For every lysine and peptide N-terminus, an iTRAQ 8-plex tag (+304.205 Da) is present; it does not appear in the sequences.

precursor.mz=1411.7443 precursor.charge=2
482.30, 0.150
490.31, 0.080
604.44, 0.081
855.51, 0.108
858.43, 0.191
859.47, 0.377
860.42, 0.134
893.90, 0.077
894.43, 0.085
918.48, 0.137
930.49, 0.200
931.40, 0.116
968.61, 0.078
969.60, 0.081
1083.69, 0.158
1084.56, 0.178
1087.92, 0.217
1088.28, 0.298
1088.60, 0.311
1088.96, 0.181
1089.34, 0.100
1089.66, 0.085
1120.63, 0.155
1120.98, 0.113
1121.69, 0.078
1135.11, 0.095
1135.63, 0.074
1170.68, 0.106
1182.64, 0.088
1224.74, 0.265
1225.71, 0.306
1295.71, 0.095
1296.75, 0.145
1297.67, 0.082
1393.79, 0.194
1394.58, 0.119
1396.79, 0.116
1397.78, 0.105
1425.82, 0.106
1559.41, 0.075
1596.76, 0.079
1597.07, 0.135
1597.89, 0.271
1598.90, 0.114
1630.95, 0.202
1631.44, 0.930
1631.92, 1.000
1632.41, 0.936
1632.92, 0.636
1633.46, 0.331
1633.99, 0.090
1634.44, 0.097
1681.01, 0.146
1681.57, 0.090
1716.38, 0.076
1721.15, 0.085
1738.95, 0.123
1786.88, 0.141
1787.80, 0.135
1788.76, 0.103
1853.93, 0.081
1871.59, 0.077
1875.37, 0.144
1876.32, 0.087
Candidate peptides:
1. LGEHNIN[Deamidated]VLEGNEQFVNSAK isolated at M+1 (75%)
Neutral mass: 2821.474 Da (M+1 peak)
Matched peaks: b7 = 1083.69 | y13 = 1738.95 | a10 = 1396.79 | b5 = 855.51 | b9 = 1295.71 | b8 = 1182.64 | y14 = 1853.93 | y6 = 969.60 | b3 = 604.44 | b6 = 968.61

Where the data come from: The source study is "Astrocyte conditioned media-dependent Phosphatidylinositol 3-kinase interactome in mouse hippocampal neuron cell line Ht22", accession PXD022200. The sample material stems from Mus musculus. The study asks which proteins bind neuronal PI3K in response to astrocyte-secreted signals. Sample conditions: strain: Ht22; material: cells; extract: PI3K p85 immunoprecipitate; mixed channels: astrocyte conditioned media x3, cell-free media x3, blocking-peptide negative control. Proteins were digested with trypsin. The instrument in this experiment was Orbitrap Fusion; ions were fragmented by CID. Fragment masses are of low resolution, good to about 0.5 m/z.